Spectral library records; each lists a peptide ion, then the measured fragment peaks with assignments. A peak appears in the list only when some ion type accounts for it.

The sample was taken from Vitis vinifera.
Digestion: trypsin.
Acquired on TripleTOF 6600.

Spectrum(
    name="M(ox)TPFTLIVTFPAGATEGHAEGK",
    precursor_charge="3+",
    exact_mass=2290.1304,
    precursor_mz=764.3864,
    mz_values=[110.070, 120.080, 141.100, 169.097, 183.108, 185.094, 201.123, 204.137, 221.097, 226.120, 328.166, 346.174, 404.206, 562.772, 572.345, 598.284, 636.298, 689.340, 707.328, 802.401, 820.407, 828.363, 956.444, 1002.526, 1027.484, 1124.528, 1125.518, 1271.589, 1372.643],
    intensity_values=[8, 100, 25, 8, 12, 8, 16, 16, 39, 16, 24, 24, 12, 42, 16, 16, 18, 27, 12, 16, 12, 12, 24, 20, 20, 91, 32, 19, 12],
    label=["Imm-H", "Imm-F", "int(PA-CO)", "int(PA)", "int(VT-H2O)", "b2-CH4SO", "int(VT)", "y2", "a2", "int(PAG)", "int(TPF-H2O)", "int(TPF)", "y4", "y12++", "int(PFTLI)", "y6", "y13++", "b6-H2O", "b6", "b7-H2O", "b7", "y8", "y10", "b9-H2O", "y11", "y12", "y12 iso1", "y13", "y14"]
)
Match confidence: near certain